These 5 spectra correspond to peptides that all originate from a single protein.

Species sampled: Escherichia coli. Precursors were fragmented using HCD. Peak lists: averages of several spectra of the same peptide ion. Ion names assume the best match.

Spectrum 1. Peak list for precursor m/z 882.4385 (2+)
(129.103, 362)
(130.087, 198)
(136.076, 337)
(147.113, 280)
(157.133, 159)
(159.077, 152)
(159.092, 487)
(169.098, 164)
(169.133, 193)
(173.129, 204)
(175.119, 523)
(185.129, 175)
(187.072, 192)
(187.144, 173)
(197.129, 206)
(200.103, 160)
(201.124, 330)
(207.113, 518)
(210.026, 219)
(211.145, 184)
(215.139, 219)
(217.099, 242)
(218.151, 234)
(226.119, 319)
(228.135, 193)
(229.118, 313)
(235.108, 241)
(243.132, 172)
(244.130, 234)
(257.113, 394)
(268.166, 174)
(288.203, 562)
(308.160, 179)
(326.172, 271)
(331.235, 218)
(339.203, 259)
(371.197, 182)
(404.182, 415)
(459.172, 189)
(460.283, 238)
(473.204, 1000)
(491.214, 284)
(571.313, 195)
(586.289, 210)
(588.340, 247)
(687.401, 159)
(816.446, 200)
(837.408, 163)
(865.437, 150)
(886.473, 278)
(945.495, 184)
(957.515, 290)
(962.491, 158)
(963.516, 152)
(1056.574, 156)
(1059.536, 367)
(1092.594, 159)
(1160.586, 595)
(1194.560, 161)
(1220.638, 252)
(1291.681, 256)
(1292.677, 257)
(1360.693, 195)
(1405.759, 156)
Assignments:
147.113 → y1 +K
218.151 → y2 +A
331.235 → y3 +L
460.283 → y4 +E
588.340 → y5 +Q
687.401 → y6 +V
816.446 → y7 +E
945.495 → y8 +E
1059.536 → y9 +N
1160.586 → y10 +T
1360.693 → y12 +SL
257.113 → b2 +[+27.9949]-DI
404.182 → b3 +F
491.214 → b4 +S
129.103 → y1-H2O
130.087 → y1-NH3
201.124 → y2-NH3
571.313 → y5-NH3
473.204 → b4-H2O
586.289 → b5-H2O
229.118 → a2
371.197 → int(QEL)
Top candidate: [+27.9949]-DIFSLTNEEVQELAK
Assignment confidence: firm, 99%

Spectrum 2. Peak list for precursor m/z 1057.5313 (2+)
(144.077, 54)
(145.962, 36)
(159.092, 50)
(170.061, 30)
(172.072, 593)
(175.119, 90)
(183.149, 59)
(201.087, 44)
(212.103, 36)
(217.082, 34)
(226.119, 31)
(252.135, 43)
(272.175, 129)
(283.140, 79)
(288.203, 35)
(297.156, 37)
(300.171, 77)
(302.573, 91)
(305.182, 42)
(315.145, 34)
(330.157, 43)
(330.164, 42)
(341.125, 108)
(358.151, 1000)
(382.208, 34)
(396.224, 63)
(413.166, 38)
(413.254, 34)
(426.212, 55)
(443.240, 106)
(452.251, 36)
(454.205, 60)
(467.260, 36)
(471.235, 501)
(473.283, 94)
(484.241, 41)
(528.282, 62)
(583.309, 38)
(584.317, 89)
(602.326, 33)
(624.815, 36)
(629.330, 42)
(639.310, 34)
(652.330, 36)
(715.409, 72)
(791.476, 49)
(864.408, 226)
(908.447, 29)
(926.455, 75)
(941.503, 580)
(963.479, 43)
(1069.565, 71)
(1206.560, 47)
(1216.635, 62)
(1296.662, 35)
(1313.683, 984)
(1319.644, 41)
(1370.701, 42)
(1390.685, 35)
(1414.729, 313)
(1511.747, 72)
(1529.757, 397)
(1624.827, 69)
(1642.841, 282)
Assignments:
175.119 → y1 +R
288.203 → y2 +I
473.283 → y4 +NA
602.326 → y5 +E
715.409 → y6 +L
941.503 → y8 +PE
1069.565 → y9 +Q
1216.635 → y10 +F
1313.683 → y11 +P
1414.729 → y12 +T
1529.757 → y13 +D
1642.841 → y14 +I
584.317 → y5-H2O
1296.662 → y11-NH3
1511.747 → y13-H2O
1624.827 → y14-H2O
341.125 → b2-H2O
454.205 → b3-H2O
217.082 → int(DT)
226.119 → int(QP)
330.164 → int(IDT)
159.092 → Imm-W
Top candidate: QW[+43.9898]IIDTPFQPELENAIR
Assignment confidence: firm, 99%

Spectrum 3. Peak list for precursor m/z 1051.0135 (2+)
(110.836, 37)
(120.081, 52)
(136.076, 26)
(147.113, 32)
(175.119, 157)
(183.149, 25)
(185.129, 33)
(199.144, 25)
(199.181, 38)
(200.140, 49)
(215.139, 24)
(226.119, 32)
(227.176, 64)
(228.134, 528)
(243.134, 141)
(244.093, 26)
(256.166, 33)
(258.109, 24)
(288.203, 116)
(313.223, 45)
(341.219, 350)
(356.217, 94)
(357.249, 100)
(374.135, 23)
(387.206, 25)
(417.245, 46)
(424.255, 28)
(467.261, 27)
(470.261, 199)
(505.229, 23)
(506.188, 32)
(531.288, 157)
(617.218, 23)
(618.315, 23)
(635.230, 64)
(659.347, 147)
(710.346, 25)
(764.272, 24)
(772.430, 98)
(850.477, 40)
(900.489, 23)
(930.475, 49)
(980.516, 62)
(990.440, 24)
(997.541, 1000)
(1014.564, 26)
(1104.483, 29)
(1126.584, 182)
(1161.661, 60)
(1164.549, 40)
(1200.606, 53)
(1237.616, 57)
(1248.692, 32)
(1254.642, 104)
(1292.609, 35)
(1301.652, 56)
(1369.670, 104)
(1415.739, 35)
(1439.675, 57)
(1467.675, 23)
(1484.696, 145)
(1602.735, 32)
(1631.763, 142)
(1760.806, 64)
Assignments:
175.119 → y1 +R
288.203 → y2 +I
417.245 → y3 +E
531.288 → y4 +N
659.347 → y5 +Q
772.430 → y6 +L
900.489 → y7 +Q
997.541 → y8 +P
1126.584 → y9 +E
1254.642 → y10 +Q
1369.670 → y11 +D
1484.696 → y12 +D
1631.763 → y13 +F
1760.806 → y14 +E
228.134 → b2 +[+43.0058]-AL
341.219 → b3 +L
470.261 → b4 +E
1104.483 → b9
980.516 → y8-NH3
1237.616 → y10-NH3
1467.675 → y12-NH3
200.140 → a2
313.223 → a3
199.181 → int(LL-CO)
215.139 → int(LE-CO)
226.119 → int(PQ)
227.176 → int(LL)
243.134 → int(LE)
244.093 → int(DQ)
258.109 → int(QE)
356.217 → int(LLE)
467.261 → int(PQLQ)
505.229 → int(LEFD)
506.188 → int(FDDQ)
710.346 → int(PQLQNE)
120.081 → Imm-F
Top candidate: [+43.0058]-ALLEFDDQEPQLQNEIR
Assignment confidence: firm, 99%

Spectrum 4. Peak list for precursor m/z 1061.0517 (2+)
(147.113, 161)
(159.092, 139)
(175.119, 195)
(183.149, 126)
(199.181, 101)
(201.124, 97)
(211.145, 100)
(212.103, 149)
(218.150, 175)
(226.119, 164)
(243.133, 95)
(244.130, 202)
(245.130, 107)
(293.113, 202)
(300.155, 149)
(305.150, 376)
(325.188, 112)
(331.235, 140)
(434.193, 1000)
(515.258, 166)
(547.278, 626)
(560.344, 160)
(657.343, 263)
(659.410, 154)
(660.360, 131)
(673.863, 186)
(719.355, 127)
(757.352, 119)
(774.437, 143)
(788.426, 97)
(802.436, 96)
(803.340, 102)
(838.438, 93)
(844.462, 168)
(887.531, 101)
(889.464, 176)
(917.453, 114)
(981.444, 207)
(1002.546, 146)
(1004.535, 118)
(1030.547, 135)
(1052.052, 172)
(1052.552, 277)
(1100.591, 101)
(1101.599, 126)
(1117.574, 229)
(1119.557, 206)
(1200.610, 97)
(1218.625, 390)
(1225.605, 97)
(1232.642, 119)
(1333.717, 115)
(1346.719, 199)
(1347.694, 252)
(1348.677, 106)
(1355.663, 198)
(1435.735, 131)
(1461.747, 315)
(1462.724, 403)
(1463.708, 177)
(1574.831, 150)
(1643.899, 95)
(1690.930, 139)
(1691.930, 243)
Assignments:
147.113 → y1 +K
218.150 → y2 +A
331.235 → y3 +L
560.344 → y5 +TQ
659.410 → y6 +V
774.437 → y7 +D
889.464 → y8 +D
1002.546 → y9 +I
1117.574 → y10 +D
1218.625 → y11 +T
1346.719 → y12 +K
673.863 → y12^2
1461.747 → y13 +D
1574.831 → y14 +L
844.462 → y15^2 +L
305.150 → b2 +[+27.9949]-IY
434.193 → b3 +E
547.278 → b4 +L
660.360 → b5 +L
1004.535 → b8 +DKT
1119.557 → b9 +D
1232.642 → b10 +I
201.124 → y2-NH3
1200.610 → y11-H2O
1052.052 → parent-H2O^2
243.133 → int(EL)
244.130 → int(DK)
293.113 → int(YE)
1052.552 → parent-H2O^2 13C
Top candidate: [+27.9949]-IYELLDKTDIDDVTQLAK
Assignment confidence: firm, 99%

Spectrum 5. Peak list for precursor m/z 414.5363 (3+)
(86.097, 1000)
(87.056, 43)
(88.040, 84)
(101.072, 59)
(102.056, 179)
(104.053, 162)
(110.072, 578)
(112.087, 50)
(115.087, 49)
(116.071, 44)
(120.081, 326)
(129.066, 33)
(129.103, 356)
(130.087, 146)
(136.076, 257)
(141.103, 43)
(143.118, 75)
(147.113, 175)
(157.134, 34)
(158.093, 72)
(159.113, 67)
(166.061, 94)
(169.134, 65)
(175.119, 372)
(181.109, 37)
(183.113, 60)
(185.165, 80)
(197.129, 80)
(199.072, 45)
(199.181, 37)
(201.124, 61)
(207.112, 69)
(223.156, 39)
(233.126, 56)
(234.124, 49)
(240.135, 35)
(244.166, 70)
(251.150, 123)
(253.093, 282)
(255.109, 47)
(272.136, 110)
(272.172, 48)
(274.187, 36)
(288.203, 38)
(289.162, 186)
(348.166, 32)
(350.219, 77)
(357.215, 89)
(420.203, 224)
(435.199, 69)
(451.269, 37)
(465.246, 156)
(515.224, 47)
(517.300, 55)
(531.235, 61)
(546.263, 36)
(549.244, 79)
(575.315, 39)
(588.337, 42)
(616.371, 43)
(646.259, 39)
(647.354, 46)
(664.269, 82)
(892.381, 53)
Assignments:
175.119 → y1 +R
289.162 → y2 +N
420.203 → y3 +M
549.244 → y4 +E
664.269 → y5 +S[+27.9949]
892.381 → y7 +DI
515.224 → y8^2 +H
350.219 → b3 +VIH
465.246 → b4 +D
233.126 → b4^2
158.093 → y1-NH3
272.136 → y2-NH3
531.235 → y4-H2O
646.259 → y5-H2O
185.165 → a2
223.156 → int(IH-CO)
251.150 → int(IH)
253.093 → int(HD)
86.097 → Imm-L/I
87.056 → Imm-N
88.040 → Imm-D
102.056 → Imm-E
104.053 → Imm-M
110.072 → Imm-H
112.087 → Imm-R-NH3
Top candidate: VIHDIS[+27.9949]EMNR
Assignment confidence: firm, 99%

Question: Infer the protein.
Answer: Phosphoenolpyruvate synthase (ppsA, P23538).

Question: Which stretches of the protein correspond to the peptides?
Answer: IYELLDKTDIDDVTQLAK (69-86), QWIIDTPFQPELENAIR (93-109), DIFSLTNEEVQELAK (290-304), VIHDISEMNR (376-385), ALLEFDDQEPQLQNEIR (526-542).

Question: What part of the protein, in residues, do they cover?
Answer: 77 of the 792 residues, or 10%.